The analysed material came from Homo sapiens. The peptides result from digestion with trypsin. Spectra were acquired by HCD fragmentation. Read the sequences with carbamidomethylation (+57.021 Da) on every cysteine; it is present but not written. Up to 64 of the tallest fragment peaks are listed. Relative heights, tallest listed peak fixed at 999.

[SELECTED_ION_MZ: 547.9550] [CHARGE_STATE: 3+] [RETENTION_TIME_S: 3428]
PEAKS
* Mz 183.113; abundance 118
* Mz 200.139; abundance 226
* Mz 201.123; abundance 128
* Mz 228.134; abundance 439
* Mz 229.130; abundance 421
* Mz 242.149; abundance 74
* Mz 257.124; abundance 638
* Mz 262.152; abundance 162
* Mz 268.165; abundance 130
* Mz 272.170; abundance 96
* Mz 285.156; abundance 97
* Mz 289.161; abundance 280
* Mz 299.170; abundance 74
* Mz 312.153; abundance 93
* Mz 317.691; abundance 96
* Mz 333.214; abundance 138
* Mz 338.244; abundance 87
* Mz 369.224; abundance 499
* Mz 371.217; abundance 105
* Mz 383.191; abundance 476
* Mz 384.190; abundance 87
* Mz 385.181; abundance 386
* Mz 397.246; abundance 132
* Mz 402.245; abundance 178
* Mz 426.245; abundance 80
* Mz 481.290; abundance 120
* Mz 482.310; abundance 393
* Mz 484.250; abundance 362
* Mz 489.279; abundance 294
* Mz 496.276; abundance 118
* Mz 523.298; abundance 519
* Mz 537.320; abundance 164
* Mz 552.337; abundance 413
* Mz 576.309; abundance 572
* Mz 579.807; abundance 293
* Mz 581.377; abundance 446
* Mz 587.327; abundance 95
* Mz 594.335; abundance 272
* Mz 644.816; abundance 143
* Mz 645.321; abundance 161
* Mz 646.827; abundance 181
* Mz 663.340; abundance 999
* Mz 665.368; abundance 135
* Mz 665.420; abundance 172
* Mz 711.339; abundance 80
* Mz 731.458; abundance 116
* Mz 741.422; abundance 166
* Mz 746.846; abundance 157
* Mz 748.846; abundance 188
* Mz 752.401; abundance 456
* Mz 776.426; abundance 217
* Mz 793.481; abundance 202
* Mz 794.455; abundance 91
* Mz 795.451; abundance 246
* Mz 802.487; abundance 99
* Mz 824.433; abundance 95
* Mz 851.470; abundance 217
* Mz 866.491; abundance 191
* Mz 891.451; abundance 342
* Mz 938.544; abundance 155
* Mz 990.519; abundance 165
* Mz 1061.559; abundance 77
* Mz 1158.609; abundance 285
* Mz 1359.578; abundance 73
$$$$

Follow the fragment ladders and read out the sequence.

Neutral mass 1640.843 Da (precursor m/z 547.9550, 3+).

y ladder, starting at 19.018 for water plus a proton, read from the C-terminus:
y 289.161: +270.143 = a gap consistent with N + R
y 402.245: +113.084 = L/I
y 489.279: +87.034 = S
y 576.309: +87.030 = S
y 663.340: +87.031 = S
y 776.426: +113.086 = L/I
y 891.451: +115.025 = D
y 990.519: +99.068 = V
y 1061.559: +71.040 = A
y 1158.609: +97.050 = P
The whole peptide (MH+) lies 483.24 above the last y ion, matching unidentified residues

b-ion series, N-terminus onward, starting at 1.007 (a proton):
b 257.124: +256.117 = perhaps Q + Q
b 385.181: +128.057 = Q
b 484.250: +99.069 = V

From these steps alone: (256.117 Da)QVPAVDLSSSL(270.143 Da). L stands for leucine or isoleucine, which have the same mass.

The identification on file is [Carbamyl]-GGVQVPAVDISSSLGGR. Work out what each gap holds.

256.117: [Carbamyl]-GGV, 256.117 by calculation
270.143: GGR, 270.144 by calculation
Peptide mass: 1640.848 Da (calculated).

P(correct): 0.99
What each peak is: 228.13 is LGG internal, 229.13 is a3, 257.12 is b3, 268.17 is VPA internal, 285.16 is GVQ internal, 289.16 is y3, 383.19 is PAVD internal, 385.18 is b4, 402.25 is y4, 484.25 is b5, 489.28 is y5, 496.28 is PAVDI internal, 576.31 is y6, 579.81 is y12^2, 663.34 is y7, 776.43 is y8, 891.45 is y9, 990.52 is y10, 1061.56 is y11, 1158.61 is y12